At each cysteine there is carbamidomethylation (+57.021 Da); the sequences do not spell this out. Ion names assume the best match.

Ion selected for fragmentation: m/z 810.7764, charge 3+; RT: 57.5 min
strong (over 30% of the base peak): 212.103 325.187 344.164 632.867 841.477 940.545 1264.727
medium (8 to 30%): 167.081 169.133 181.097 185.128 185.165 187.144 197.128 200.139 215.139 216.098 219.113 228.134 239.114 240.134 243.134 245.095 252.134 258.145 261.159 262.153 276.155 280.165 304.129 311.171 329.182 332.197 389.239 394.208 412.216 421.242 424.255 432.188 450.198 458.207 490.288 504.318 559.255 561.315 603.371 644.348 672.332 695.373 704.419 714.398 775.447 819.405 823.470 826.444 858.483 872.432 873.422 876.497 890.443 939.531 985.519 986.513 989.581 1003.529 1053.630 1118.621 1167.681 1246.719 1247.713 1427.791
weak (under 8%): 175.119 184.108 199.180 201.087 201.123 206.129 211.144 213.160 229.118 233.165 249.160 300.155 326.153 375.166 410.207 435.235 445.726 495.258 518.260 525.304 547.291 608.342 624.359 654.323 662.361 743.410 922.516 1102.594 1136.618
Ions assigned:
internal PV-CO 169.133
b2-CH4SO 181.097
internal PN-CO 184.108
internal AL 185.128
internal LV-CO 185.165
internal TL-CO 187.144
internal PV 197.128
internal NL-CO 200.139
internal PN 212.103
internal LV 213.160
internal TL 215.139
internal NT 216.098
internal FA 219.113
internal NL 228.134
internal LF-CO 233.165
internal HT 239.114
internal LE 243.134
b2 245.095
y2-H2O 258.145
internal LF 261.159
y2 276.155
b3-CH4SO 280.165
internal PVN 311.171
internal PNL 325.187
b3-H2O 326.153
internal NTL 329.182
internal LFA 332.197
b3 344.164
internal YPN 375.166
y3 389.239
b4-CH4SO 394.208
internal PVNT 412.216
y7++ 421.242
internal PNLV 424.255
b4 458.207
y4 490.288
b5-CH4SO 495.258
internal PVNTL 525.304
b5 559.255
internal PNLVH 561.315
y5 603.371
b6-CH4SO 608.342
y11-NH3++ 624.359
y11++ 632.867
a6 644.348
b6-H2O 654.323
internal PNLVHT 662.361
b6 672.332
y6 704.419
y12++ 714.398
b7 819.405
y7-H2O 823.470
b8-CH4SO 826.444
y7 841.477
b8-H2O 872.432
b8-NH3 873.422
b8 890.443
b9-CH4SO 939.531
y8 940.545
b9-H2O 985.519
b9 1003.529
y9 1053.630
b10-CH4SO 1102.594
y10 1167.681
y11-H2O 1246.719
y11-H2O M+1 1247.713
y11 1264.727
y12 1427.791
Peptide: M[Oxidation]PVNTLFALYPNLVHTLTLEK
ID confidence: 0.99
Mods: oxidation on M1
Formula: C113H180N26O31S
Mass error: +1.9 ppm
Cleavages seen: 18 of 20
Source protein: Immunogenic protein (VSAL_I1229, B6EJP9)
Location: 100-120
Precursor neutral mass: 2429.307 Da
Order not shown by the fragments: M1-P2, E20-K21

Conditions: The sample is from Aliivibrio salmonicida LFI1238. Sample details: strain: LFI1238; medium: minimal medium with 1% beta-chitin as sole carbon source; time: mid-exponential phase. Protease used: trypsin. Instrument = Q Exactive; fragmentation = HCD.